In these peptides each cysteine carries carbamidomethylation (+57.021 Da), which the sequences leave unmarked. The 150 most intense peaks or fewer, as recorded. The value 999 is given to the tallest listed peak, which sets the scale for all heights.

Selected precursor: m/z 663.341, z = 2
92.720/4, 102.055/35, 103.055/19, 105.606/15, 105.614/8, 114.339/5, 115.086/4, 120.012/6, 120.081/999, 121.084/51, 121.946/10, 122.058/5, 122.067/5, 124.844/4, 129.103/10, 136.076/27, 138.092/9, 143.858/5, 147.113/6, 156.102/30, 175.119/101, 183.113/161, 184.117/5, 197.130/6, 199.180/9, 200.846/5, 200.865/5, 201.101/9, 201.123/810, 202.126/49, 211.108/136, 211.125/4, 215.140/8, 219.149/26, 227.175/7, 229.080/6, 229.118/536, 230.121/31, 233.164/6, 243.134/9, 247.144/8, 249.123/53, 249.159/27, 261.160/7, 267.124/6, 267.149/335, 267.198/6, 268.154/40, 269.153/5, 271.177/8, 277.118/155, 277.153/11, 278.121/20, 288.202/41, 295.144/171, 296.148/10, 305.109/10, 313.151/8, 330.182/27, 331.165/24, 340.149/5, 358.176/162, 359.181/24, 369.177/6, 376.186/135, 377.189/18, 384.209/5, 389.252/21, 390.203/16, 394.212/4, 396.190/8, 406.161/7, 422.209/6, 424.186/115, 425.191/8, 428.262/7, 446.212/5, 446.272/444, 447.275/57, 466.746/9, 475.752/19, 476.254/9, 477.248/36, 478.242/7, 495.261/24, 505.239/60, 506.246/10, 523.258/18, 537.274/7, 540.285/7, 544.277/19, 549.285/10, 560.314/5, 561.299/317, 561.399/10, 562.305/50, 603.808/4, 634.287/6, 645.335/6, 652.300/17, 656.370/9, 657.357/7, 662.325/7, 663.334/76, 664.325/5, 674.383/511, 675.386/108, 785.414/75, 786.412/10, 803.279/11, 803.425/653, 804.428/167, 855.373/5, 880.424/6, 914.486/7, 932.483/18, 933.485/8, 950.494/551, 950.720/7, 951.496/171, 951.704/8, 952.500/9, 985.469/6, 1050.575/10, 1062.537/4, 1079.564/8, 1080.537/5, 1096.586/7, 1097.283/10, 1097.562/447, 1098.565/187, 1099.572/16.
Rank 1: EVFALLYNDNK
How sure: favoured, 80%
Neutral mass: 1324.667 Da
Peak assignments: a1 102.055; imm(F) 120.081; imm(F) M+1 121.084; y1-H2O 129.103; imm(Y) 136.076; y1 147.113; internal LL-CO 199.180; a2 201.123; a2 M+1 202.126; b2-H2O 211.108; internal VF-CO 219.149; internal LL 227.175; b2 229.118; b2 M+1 230.121; internal VF 247.144; internal LY-CO 249.159; internal LY 277.153; b3-H2O 358.176; b3-H2O M+1 359.181; b3 376.186; b3 M+1 377.189; y8-H2O++ 466.746; y8++ 475.752; y8++ M+1 476.254; y9++ 549.285; b8-H2O 932.483; b8-H2O M+1 933.485; b8 950.494; b8 M+1 951.496; b8 M+2 952.500; y9-NH3 1080.537; y9 1097.562; y9 M+1 1098.565; y9 M+2 1099.572

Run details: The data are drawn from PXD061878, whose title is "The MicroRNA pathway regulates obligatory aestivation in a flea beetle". Species of origin: Psylliodes chrysocephalus. Sample details: material: whole body, adult females (pool of 4). The enzyme used for digestion was trypsin. Instrument: Q Exactive; fragmentation: HCD.